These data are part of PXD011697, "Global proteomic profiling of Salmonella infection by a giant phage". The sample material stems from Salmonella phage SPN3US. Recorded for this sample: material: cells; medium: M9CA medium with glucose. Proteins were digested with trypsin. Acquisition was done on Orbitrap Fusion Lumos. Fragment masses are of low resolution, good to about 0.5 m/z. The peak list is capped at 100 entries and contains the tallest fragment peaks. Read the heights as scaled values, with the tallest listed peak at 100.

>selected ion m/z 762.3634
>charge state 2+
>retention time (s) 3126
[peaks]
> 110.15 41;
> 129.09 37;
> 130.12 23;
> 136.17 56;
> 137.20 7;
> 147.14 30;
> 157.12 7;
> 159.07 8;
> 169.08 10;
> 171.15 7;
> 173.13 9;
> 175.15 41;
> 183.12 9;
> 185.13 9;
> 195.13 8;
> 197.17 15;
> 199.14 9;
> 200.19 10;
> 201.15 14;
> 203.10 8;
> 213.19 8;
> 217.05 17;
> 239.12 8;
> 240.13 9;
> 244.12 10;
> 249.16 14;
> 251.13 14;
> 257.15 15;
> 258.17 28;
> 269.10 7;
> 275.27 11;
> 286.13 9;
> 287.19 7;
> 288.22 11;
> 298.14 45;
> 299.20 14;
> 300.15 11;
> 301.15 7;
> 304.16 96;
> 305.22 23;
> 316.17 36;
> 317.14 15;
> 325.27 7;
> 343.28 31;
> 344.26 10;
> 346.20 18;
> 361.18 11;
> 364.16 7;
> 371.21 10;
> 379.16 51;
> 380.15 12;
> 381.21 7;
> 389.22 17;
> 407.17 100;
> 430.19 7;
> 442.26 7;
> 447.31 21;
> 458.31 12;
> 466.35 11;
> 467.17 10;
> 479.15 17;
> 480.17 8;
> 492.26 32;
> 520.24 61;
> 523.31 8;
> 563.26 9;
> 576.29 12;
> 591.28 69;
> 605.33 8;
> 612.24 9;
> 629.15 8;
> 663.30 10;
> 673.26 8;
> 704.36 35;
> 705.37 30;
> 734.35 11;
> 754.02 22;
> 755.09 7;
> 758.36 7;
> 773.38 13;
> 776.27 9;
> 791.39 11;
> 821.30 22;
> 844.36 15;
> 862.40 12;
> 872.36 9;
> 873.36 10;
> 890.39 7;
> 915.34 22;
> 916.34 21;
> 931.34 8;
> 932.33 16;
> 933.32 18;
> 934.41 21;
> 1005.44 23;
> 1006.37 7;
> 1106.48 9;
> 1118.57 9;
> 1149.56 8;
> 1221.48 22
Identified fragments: 304.16 = y2; 704.36 = y5; 932.33 = y7; 523.31 = y8^2; 203.10 = b2; 316.17 = b3; 479.15 = b4; 157.12 = y1-H2O; 286.13 = y2-H2O; 185.13 = b2-H2O; 298.14 = b3-H2O; 931.34 = b8-H2O; 288.22 = a3; 175.15 = y1 or a2; 136.17 = immonium Y
Shortlist:
1. DSIYIPMERDER (99%)
PTMs: none
Calculated monoisotopic mass: 1522.7086 Da
Mass error: +2.4 ppm
Matched intensity: 23%
Backbone bonds with an ion: 6 of 11
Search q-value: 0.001
Precursor neutral mass: 1522.712 Da
Order not fixed by the main ion series: D1-S2, P6-M7, E8-D10, E11-R12